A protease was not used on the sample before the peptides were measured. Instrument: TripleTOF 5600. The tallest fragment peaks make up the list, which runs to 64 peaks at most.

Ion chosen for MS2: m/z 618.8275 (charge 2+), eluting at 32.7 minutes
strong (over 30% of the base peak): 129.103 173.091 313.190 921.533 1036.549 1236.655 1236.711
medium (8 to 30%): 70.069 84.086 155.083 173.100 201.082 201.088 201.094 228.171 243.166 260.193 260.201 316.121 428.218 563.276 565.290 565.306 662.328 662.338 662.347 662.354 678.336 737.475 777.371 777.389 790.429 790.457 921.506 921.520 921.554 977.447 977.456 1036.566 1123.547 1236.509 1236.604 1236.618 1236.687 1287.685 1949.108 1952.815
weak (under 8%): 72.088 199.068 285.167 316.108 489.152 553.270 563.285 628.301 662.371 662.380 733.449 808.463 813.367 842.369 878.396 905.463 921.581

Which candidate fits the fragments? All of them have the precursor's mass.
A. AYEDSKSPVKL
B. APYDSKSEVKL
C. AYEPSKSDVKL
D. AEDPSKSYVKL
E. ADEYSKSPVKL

AEDPSKSYVKL, candidate D. Matched b and y ions by option: 4 for A, 5 for B, 4 for C, 9 for D and 6 for E.

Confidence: very high, 99%
What each peak is: y8 = 921.533, a2 = 173.091, y9 = 1036.566, b9 = 977.456, b2 = 201.088, y2-NH3 = 243.166, y2 = 260.193, int(PSKSYV) = 662.347, int(PSKSY) = 563.285, b8 = 878.396, b3 = 316.108, b6 = 628.301, b10++ = 553.270